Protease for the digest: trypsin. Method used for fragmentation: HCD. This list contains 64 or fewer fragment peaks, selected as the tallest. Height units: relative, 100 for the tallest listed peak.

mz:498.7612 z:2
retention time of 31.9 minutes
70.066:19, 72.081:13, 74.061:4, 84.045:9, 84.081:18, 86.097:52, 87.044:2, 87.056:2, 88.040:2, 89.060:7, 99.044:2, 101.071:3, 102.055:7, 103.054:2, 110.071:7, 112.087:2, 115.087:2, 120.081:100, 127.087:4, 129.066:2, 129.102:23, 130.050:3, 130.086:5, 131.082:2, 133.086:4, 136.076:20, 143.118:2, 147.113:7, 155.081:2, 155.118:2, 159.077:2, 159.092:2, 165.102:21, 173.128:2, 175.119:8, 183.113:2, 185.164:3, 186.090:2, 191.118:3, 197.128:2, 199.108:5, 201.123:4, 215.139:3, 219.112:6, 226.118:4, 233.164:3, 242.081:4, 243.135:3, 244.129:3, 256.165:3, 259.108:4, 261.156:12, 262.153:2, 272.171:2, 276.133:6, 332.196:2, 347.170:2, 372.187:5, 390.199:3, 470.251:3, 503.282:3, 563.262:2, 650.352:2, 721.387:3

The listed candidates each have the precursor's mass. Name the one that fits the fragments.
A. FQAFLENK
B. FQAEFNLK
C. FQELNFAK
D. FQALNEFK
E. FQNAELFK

It is A, FQAFLENK.

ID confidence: secure
Labelled peaks:
  147.113 y1
  261.156 y2
  390.199 y3
  503.282 y4
  650.352 y5
  721.387 y6
  276.133 b2
  347.170 b3
  129.102 y1-H2O
  130.086 y1-NH3
  244.129 y2-NH3
  372.187 y3-H2O
  259.108 b2-NH3
  191.118 int(AF-CO)
  215.139 int(LE-CO)
  219.112 int(AF)
  243.135 int(LE)
  332.196 int(AFL)
  84.045 immonium E-H2O
  84.081 immonium K-NH3
  86.097 immonium L/I
  87.056 immonium N
  101.071 immonium Q
  102.055 immonium E
  120.081 immonium F